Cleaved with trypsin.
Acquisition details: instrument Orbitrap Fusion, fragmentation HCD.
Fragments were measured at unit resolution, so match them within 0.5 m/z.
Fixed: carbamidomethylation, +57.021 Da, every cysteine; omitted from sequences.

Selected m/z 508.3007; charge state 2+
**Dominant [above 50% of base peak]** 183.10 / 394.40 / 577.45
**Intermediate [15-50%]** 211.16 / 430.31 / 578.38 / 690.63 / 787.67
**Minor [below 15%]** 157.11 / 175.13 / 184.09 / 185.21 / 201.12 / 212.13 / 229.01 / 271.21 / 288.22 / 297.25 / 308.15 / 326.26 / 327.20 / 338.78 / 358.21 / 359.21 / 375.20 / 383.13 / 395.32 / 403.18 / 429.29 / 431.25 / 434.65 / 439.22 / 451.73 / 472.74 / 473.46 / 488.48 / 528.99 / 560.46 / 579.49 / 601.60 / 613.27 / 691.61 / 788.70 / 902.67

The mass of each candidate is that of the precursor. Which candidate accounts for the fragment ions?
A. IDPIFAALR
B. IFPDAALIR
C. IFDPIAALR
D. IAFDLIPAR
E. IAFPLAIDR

Result: A, IDPIFAALR.

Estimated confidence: high
Interpreted peaks: 175.13 [y1 +R] | 359.21 [y3 +AL] | 430.31 [y4 +A] | 577.45 [y5 +F] | 690.63 [y6 +I] | 787.67 [y7 +P] | 394.40 [y7++] | 902.67 [y8 +D] | 229.01 [b2 +ID] | 326.26 [b3 +P] | 211.16 [b2-H2O] | 201.12 [a2] | 431.25 [y4 isotope] | 578.38 [y5 isotope] | 691.61 [y6 isotope] | 788.70 [y7 isotope]